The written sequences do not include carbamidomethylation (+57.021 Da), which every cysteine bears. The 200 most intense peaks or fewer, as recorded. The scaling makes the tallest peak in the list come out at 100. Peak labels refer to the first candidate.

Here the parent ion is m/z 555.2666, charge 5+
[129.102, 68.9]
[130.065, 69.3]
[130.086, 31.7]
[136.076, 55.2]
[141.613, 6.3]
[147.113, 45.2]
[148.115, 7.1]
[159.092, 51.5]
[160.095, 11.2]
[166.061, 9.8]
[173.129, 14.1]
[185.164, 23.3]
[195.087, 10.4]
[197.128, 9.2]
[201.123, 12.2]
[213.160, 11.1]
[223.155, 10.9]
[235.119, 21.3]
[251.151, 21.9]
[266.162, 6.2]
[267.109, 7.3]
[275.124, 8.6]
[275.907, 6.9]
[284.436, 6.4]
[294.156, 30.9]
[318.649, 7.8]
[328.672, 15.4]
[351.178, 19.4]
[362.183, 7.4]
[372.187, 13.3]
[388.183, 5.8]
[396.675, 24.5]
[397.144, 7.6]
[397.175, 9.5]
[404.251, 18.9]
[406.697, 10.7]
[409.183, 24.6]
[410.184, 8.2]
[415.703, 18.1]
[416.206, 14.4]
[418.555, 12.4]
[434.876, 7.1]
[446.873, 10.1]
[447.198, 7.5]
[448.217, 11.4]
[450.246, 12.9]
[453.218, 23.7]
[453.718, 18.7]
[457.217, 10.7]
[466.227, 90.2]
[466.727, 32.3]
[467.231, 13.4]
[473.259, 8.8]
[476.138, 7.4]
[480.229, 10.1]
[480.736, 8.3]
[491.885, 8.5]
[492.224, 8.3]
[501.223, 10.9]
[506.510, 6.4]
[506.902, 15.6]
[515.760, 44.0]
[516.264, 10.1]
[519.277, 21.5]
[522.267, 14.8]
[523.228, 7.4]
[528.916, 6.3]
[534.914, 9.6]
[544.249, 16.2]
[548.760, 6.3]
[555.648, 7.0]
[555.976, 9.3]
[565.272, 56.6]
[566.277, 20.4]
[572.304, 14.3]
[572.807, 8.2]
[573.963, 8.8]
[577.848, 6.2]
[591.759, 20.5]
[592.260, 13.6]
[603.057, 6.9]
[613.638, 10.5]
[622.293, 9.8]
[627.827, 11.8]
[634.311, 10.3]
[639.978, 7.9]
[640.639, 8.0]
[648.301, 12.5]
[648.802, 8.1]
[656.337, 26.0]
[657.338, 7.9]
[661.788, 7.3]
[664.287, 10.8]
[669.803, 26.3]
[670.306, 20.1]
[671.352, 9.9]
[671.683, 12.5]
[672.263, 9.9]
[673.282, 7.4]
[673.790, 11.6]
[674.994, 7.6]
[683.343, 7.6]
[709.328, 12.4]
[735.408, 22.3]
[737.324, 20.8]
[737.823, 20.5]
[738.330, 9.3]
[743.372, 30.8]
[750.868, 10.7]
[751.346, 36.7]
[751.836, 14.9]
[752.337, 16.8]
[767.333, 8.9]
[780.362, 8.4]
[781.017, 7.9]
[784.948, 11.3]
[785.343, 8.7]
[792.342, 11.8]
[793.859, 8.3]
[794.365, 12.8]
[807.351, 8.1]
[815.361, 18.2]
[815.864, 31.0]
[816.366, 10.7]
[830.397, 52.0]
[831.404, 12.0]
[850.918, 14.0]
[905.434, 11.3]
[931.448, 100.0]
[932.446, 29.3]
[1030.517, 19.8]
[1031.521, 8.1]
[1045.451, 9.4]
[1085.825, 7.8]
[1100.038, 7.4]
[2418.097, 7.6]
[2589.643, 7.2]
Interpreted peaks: y1 +K 147.113, y4 +GSI 404.251, y5 +D 519.277, y6 +H 656.337, y6 2+ 328.672, y7 +S 743.372, y7 2+ 372.187, y8 +S 830.397, y8 2+ 415.703, y9 +T 931.448, y9 2+ 466.227, y10 +V 1030.517, y10 2+ 515.760, y11 2+ +L 572.304, y15 2+ 850.918, b2 +[Carbamyl]-IH 294.156, b3 +G 351.178, b4 +V 450.246, b5 +D 565.272, b6 +W 751.346, b11 2+ 669.803, b11 3+ 446.873, b12 3+ +Y 501.223, b13 2+ +Q 815.361, y1-NH3 130.086, y8-H2O 2+ 406.697, y9-H2O 2+ 457.217, y12-NH3 2+ 627.827, a1 129.102, a2 266.162, internal-VT-CO 173.129, internal-LV-CO 185.164, internal-HG 195.087, internal-VT 201.123, internal-LV 213.160, internal-PH 235.119, internal-HE 267.109, internal-HH 275.124, internal-SHDG 397.144, internal-HGVD 409.183, internal-PHHEY 664.287, internal-PHHEYQ 792.342, Imm-Y 136.076, Imm-W 159.092, y1 isotope 148.115, Imm-W isotope 160.095, internal-HGVD isotope 410.184, y8 2+ isotope 416.206, y9 2+ isotope 466.727, y9 2+ 2nd isotope 467.231, y10 2+ isotope 516.264, b5 isotope 566.277, y11 2+ isotope 572.807, y6 isotope 657.338, b11 2+ isotope 670.306, b13 2+ isotope 815.864, b13 2+ 2nd isotope 816.366, y8 isotope 831.404, y9 isotope 932.446, y10 isotope 1031.521
ID: [Carbamyl]-IHGVDWSPHHEYQLVTSSHDGSIK
Confidence: 0.90
Monoisotopic mass: 2771.3052 Da
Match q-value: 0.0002
Species: Trichoplusia ni

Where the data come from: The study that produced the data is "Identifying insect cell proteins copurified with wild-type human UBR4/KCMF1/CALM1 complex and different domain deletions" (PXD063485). Source species: Trichoplusia ni. Sample details: strain: High Five cells; material: purified recombinant human UBR4/KCMF1/CALM1 complex with copurified insect proteins; extract: HisTrap affinity and size-exclusion purification. The digesting enzyme was trypsin. Mass spectrometer Orbitrap Exploris 480, fragmentation HCD.